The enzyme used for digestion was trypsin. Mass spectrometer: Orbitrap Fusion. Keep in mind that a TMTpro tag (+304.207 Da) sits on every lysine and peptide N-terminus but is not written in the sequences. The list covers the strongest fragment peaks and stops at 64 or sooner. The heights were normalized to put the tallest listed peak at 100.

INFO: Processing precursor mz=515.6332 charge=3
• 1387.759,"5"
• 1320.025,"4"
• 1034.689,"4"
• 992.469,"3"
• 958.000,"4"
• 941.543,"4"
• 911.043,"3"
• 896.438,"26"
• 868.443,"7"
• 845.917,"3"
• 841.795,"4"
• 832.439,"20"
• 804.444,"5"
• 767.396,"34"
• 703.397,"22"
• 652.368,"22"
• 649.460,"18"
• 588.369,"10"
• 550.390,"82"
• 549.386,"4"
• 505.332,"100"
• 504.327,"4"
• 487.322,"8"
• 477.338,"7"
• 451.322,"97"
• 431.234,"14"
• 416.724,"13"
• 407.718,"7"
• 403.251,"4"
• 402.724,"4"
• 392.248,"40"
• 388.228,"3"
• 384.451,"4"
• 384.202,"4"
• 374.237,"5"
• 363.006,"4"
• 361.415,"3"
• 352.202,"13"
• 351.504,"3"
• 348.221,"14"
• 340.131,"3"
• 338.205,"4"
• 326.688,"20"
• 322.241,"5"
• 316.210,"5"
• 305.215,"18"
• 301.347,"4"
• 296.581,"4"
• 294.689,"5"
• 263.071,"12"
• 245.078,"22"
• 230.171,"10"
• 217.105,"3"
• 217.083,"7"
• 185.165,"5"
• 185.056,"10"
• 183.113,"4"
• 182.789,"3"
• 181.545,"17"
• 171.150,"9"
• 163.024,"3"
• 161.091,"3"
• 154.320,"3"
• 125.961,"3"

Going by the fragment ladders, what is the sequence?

At charge 3+, a precursor m/z of 515.6332 gives a neutral mass of 1543.878 Da.

We read the y series from the C-terminus, starting from water plus a proton (19.018):
y1 451.322: +432.304 = K(+304.21)
y2 550.390: +99.068 = V
y3 649.460: +99.070 = V
Between the last y ion and the whole peptide (MH+): 895.43 = unidentified residues

b series read N-terminus first; origin at a proton (1.007):
b1 392.248: +391.241 = S with the terminal +304.21
b2 505.332: +113.084 = L/I
b3 652.368: +147.036 = M(+15.99)
b4 767.396: +115.028 = D
b5 896.438: +129.042 = E
Difference between MH+ less water and the last b ion: 630.44 = unidentified residues

Matched peptide: SLM(ox)DEVVK. Calculated mass: 1543.878 Da. Note that the steps do not separate L from I.

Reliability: 99%
Ions assigned: 505.332 [b2], 451.322 [y1], 550.390 [y2], 392.248 [b1], 767.396 [b4], 896.438 [b5], 703.397 [b4-CH4SO], 245.078 [internal-DE], 652.368 [b3], 832.439 [b5-CH4SO], 305.215 [tag ion], 649.460 [y3], 263.071 [internal-M(ox)D], 588.369 [b3-CH4SO], 487.322 [b2-H2O], 868.443 [a5], 477.338 [a2], 217.083 [internal-DE-CO]